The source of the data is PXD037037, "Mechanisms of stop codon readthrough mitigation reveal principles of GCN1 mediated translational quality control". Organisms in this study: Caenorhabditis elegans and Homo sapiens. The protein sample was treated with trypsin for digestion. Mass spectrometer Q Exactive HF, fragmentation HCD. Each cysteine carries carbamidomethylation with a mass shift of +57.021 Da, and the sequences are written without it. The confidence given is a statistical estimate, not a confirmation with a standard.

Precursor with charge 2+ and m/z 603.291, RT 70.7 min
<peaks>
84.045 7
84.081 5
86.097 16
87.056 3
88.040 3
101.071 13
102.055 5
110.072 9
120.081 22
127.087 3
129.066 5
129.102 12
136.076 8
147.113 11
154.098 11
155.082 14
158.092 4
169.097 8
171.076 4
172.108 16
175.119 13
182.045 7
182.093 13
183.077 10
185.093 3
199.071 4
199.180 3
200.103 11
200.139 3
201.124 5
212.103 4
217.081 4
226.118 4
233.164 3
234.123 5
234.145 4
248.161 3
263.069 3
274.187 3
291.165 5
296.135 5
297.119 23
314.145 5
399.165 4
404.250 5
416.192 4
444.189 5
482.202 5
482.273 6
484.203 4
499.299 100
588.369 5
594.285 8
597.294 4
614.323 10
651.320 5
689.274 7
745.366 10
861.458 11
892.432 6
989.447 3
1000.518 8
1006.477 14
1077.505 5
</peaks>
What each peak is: y1 +R 175.119, y2 +V 274.187, y4 +PQ 499.299, y5 +D 614.323, y6 +M 745.366, y7 +F 892.432, y8 +N 1006.477, y9 +A 1077.505, b2 +QA 200.103, b3 +N 314.145, y1-17 158.092, y4-17 482.273, y5-17 597.294, y8-17 989.447, b2-18 182.093, b2-17 183.077, b3-18 296.135, b3-17 297.119, b4-17 444.189, b6-18 689.274, a1 101.071, a2 172.108, p-18^2 594.285, int. PQ 226.118, imm Q-17 84.045, imm N 87.056, imm D 88.040, imm F 120.081
Candidate sequences:
1. QANFMDPQVR 99%
Modifications: none
Calculated monoisotopic mass: 1204.5659 Da
Intensity explained: 61%
Bonds covered: 8 of 9
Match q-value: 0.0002
Species: Caenorhabditis elegans
Precursor neutral mass: 1204.567 Da